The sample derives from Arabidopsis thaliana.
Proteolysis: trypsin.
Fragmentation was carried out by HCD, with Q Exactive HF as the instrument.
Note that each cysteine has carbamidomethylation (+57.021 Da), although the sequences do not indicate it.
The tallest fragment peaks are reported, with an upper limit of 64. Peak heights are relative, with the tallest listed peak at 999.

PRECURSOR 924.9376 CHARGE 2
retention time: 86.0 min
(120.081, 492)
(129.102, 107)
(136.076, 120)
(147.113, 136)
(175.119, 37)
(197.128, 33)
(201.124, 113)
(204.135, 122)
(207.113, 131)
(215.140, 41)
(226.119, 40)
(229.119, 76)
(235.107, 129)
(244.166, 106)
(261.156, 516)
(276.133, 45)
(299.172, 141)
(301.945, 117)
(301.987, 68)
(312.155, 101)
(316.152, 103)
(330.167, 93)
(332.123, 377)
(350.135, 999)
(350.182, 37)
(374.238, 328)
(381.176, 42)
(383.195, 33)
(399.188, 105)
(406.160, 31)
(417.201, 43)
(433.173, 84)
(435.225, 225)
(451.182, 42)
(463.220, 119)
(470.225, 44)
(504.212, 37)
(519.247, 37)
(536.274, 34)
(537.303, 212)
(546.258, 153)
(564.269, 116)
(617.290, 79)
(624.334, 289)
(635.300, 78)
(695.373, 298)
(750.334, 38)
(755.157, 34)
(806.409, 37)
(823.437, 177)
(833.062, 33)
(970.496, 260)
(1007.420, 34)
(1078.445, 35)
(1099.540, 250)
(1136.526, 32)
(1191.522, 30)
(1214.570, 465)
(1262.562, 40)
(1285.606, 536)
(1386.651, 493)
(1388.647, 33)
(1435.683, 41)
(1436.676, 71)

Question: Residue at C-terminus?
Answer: It is lysine (K).

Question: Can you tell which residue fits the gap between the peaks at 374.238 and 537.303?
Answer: The match is tyrosine (Y): gap 163.065, residue mass 163.063.

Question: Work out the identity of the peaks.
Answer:
- 120.081: imm F
- 129.102: y1-H2O
- 136.076: imm Y
- 147.113: y1
- 197.128: internal LT-H2O
- 201.124: internal DL-CO
- 204.135: y2
- 207.113: a2
- 215.140: internal LT
- 229.119: internal DL
- 235.107: b2
- 261.156: y3
- 276.133: internal FQ
- 312.155: internal DLT-H2O
- 316.152: internal SDL
- 330.167: internal DLT
- 332.123: b3-H2O
- 350.135: b3
- 374.238: y4
- 417.201: internal SDLT
- 435.225: a4
- 463.220: b4
- 536.274: a5
- 537.303: y5
- 546.258: b5-H2O
- 564.269: b5
- 617.290: b6-H2O
- 624.334: y6
- 635.300: b6
- 695.373: y7
- 750.334: b7
- 806.409: y8-NH3
- 823.437: y8
- 970.496: y9
- 1099.540: y10
- 1214.570: y11
- 1285.606: y12
- 1386.651: y13

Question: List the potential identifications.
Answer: FSDLTADEFQASYLGGK
ID confidence: high
Close rivals: none found

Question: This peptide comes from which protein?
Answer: Probable cysteine protease RDL3 (RDL3, Q9LXW3), residues 90 to 106; it is shared, with other genes numbering 4.

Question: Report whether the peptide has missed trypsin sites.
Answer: Missed cleavages: none.